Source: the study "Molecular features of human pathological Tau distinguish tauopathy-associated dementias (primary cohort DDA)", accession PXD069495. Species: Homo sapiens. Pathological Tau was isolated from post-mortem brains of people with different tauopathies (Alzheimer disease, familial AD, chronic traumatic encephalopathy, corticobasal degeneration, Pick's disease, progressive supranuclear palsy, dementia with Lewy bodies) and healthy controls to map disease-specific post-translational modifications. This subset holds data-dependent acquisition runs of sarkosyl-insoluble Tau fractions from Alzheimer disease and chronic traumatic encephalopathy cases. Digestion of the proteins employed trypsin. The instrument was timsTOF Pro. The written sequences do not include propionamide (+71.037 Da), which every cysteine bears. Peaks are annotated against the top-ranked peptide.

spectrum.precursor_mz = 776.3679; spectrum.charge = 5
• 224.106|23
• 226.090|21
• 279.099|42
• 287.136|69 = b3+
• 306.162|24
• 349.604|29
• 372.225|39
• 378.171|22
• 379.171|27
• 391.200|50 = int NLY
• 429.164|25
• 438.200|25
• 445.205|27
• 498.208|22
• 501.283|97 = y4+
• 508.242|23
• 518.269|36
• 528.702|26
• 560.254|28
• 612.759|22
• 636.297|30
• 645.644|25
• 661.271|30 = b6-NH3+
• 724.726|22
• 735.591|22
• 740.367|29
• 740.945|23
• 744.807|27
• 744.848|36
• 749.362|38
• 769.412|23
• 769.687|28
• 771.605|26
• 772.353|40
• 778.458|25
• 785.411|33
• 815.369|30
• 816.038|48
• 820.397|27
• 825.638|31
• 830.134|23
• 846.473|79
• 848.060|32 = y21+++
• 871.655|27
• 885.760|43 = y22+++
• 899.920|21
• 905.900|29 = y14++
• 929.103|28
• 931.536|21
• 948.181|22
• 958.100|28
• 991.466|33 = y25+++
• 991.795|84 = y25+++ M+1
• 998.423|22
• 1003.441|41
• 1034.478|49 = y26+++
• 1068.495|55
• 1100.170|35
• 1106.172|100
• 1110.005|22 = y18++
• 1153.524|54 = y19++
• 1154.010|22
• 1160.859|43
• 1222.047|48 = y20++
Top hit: TANLYDVETSELVHSLTGHDQELTHCCTHPTQR
Chance of being right: 90%
Other possibilities: none
Molecular formula: C162H253N49O58S2 | Intensity explained: 29% | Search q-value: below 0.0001 | Protein match: WD repeat-containing protein 37 (WDR37, Q9Y2I8) | Protein positions: 304-336 | Measured neutral mass: 3876.803 Da | Order taken from the database: T1-N3, L4-V7, T9-E11, L16-H19, D20-H29, P30-R33